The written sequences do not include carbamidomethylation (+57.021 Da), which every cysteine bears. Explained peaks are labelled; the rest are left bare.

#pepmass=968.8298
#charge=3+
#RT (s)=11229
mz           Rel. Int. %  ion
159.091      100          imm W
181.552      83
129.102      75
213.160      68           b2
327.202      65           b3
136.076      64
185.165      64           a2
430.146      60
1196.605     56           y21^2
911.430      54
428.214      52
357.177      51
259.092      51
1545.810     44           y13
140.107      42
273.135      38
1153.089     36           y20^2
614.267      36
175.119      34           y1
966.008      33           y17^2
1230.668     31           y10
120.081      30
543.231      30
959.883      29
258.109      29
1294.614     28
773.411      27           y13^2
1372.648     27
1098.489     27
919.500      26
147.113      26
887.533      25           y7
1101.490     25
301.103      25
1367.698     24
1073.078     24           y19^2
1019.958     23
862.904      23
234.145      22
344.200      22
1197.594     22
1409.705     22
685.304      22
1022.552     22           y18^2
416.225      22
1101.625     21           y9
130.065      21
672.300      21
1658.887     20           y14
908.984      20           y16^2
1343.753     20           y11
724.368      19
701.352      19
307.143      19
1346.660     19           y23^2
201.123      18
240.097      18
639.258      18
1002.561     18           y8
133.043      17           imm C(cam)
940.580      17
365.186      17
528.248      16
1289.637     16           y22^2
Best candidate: LVNWSCTLNSAISDIEVDKK[Propionyl]ELTGR - about even; else LVNWSCTLNSAISDIEVDK[Propionyl]KELTGR - about even
The peaks do not settle the modification site.
Protein match: Valine--tRNA ligase (VARS1, P26640)
Protein's organism: Homo sapiens
Neutral mass: 2903.468 Da

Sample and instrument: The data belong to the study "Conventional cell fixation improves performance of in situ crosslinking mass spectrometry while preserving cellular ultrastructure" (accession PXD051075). Organisms in this study: Escherichia coli and Homo sapiens. The sample: strain: A549; material: cells; treatment: no fixation; dose: 1 mM labeling reagent; time: 30 min labeling; medium: Ham's F-12K with 10% FBS. The proteins underwent trypsin digestion. The fragmentation method was HCD, and the measurements were made on Orbitrap Eclipse.